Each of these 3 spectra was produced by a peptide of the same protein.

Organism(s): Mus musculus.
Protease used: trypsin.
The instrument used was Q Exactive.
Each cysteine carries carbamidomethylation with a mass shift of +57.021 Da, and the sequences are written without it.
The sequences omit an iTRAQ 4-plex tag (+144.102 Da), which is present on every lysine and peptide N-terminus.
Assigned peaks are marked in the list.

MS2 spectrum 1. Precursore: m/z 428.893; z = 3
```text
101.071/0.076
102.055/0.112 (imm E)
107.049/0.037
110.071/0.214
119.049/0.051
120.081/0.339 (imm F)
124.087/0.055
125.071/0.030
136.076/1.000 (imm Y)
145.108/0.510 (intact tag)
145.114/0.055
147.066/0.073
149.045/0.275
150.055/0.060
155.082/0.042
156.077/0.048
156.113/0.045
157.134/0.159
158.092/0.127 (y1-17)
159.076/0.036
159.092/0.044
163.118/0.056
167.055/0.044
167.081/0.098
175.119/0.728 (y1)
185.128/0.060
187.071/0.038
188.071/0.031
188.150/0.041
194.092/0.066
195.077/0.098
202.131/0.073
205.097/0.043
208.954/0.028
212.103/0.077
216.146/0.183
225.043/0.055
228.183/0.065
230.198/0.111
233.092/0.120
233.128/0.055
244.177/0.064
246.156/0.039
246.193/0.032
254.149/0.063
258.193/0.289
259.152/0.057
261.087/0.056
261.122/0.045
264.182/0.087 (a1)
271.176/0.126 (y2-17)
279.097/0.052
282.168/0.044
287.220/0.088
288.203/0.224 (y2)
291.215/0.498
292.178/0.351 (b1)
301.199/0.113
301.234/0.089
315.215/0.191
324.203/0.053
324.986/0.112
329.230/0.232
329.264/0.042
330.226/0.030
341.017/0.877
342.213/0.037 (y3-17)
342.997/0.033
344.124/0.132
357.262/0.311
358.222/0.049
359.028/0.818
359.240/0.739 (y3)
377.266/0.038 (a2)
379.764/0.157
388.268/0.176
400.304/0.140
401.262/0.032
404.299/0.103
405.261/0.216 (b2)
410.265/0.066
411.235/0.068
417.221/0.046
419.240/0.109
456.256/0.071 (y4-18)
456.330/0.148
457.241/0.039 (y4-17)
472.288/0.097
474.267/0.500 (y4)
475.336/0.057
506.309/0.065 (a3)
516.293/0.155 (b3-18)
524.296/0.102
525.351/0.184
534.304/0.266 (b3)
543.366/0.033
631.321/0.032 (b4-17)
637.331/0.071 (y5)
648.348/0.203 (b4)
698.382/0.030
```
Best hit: FLENYDAIR
Confidence: high
Not ruled out: -

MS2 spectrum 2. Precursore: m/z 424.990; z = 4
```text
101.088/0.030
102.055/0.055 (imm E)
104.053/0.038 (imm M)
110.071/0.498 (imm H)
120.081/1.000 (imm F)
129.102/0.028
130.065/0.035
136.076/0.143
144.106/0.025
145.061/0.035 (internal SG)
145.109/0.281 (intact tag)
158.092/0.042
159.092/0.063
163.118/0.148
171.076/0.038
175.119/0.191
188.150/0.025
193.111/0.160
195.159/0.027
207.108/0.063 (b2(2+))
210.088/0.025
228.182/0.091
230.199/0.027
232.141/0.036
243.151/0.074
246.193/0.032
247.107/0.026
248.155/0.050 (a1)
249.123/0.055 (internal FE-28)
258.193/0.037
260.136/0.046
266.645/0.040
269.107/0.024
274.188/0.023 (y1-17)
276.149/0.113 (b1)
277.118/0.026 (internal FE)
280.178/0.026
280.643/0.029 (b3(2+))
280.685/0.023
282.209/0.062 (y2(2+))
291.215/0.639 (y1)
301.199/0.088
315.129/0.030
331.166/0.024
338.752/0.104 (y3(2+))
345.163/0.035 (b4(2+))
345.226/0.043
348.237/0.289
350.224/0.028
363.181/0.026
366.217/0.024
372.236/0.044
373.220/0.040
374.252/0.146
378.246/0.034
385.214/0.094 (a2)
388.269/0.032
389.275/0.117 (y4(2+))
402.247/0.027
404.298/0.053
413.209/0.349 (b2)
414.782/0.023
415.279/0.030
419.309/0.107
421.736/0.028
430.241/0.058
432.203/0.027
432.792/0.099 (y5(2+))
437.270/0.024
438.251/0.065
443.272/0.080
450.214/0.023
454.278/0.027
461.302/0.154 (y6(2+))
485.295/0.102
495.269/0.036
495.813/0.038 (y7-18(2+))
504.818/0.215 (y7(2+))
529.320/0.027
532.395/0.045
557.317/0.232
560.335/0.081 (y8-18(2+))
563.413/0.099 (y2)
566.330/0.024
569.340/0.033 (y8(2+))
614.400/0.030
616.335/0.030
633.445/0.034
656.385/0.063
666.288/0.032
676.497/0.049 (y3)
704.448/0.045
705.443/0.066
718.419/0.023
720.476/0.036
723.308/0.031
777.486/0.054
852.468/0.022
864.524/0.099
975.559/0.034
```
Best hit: MHFESGSTLKK
Confidence: high
Not ruled out: -

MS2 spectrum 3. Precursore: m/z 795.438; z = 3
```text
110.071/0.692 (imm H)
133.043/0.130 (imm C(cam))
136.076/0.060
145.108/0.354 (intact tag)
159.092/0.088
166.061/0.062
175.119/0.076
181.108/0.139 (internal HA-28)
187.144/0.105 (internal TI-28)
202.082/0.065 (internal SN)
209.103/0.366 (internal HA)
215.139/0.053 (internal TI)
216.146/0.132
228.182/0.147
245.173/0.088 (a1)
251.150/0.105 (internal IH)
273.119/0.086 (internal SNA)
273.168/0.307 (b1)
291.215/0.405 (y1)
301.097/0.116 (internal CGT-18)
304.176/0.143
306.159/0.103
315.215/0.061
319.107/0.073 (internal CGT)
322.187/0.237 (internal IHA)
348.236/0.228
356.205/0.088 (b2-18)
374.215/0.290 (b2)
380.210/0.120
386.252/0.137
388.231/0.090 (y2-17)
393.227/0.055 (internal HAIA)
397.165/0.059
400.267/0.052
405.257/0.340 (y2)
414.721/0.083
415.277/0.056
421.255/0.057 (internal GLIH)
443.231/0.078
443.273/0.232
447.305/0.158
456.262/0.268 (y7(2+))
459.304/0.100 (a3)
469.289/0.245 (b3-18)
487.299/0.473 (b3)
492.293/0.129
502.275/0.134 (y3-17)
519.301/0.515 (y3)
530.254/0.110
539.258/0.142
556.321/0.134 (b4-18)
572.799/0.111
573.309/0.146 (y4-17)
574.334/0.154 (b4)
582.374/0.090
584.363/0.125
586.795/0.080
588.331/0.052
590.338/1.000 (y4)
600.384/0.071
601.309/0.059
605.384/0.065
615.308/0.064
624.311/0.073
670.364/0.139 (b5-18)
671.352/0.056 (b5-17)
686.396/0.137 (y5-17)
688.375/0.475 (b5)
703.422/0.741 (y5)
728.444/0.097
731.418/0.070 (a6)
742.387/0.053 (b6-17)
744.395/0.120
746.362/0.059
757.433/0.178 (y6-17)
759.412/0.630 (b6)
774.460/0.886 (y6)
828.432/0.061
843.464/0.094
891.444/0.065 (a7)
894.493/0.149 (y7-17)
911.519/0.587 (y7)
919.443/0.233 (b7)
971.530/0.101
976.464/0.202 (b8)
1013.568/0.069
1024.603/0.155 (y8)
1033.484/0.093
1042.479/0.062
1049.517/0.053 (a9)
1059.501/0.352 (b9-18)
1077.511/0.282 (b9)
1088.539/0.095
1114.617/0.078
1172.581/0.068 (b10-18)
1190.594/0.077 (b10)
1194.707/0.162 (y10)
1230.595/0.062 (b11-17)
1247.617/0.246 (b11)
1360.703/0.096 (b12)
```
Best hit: QTISNACGTIGLIHAIANNK
Confidence: high
Not ruled out: -

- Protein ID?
  Ubiquitin carboxyl-terminal hydrolase isozyme L3 (Uchl3, Q9JKB1).

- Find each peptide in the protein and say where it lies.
  QTISNACGTIGLIHAIANNK (89-108), MHFESGSTLKK (111-121), FLENYDAIR (137-145).

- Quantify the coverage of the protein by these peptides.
  The covered part amounts to 40 of 230 residues (17%).